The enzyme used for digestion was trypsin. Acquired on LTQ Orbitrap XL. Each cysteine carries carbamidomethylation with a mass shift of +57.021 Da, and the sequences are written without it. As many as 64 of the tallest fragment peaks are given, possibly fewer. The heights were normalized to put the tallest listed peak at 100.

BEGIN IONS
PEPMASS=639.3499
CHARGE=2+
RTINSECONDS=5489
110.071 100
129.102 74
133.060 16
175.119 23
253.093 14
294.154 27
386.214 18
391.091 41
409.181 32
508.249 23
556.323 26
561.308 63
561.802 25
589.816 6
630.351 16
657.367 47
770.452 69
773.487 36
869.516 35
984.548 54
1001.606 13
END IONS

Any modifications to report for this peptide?
No modification to report.

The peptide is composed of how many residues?
The peptide has 12 residues.

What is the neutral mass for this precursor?
1276.685 Da, i.e. (m/z − 1.00728) × 2.

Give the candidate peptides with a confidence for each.
VGHDVLTGLPNR (99%)

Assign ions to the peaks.
imm(H) 110.071
a2 129.102
y1 175.119
HD internal 253.093
b3 294.154
y3 386.214
b4 409.181
b5 508.249
y5 556.323
y10++ 561.308
y11++ 589.816
precursor-H2O++ 630.351
y6 657.367
y7 770.452
y8 869.516
y9 984.548